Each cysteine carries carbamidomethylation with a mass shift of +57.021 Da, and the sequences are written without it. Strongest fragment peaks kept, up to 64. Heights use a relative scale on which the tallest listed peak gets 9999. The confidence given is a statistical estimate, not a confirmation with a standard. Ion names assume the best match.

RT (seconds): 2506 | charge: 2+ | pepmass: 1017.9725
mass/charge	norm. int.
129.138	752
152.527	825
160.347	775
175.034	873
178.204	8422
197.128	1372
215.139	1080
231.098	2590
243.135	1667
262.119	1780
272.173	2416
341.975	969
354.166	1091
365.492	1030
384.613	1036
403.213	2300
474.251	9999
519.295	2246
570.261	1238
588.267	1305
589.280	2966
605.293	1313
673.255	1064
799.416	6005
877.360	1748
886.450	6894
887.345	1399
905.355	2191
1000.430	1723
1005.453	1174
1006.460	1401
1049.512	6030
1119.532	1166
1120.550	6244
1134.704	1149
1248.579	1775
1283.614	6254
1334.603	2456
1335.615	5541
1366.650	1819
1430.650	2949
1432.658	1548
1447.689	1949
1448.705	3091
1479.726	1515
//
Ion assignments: y2 +PR at 272.173 | y3 +M at 403.213 | y4 +A at 474.251 | y5 +N(deam) at 589.280 | y7 +PL at 799.416 | y8 +S at 886.450 | y9 +Y at 1049.512 | y10 +A at 1120.550 | y11 +Y at 1283.614 | y12 +M(ox) at 1430.650 | b2 +TE at 231.098 | b5 +FNL at 605.293 | y12-CH4SO at 1366.650 | b5-NH3 at 588.267 | internal FN at 262.119
Suggested sequence: TEFNLM(ox)YAYSPLN(deam)AMPR, confident
PTMs: oxidation on M6 and deamidation on N13; Elemental formula: C91H135N21O28S2; Monoisotopic mass: 2033.9227 Da; Share of listed intensity explained: 53%; Bonds covered: 11 of 16; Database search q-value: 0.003

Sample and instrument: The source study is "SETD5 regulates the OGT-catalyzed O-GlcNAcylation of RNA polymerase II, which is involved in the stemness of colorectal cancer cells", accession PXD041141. Source species: Homo sapiens. The sample: material: cells; genotype: overexpression of Flag-tagged SETD5 and OGT; treatment: Thiamet-G (OGA inhibitor); extract: anti-FLAG immunoprecipitation, SETD5 gel band in-gel tryptic digest. Proteolysis was carried out with trypsin. For these measurements the instrument was Orbitrap Fusion Lumos and fragmentation was done by HCD.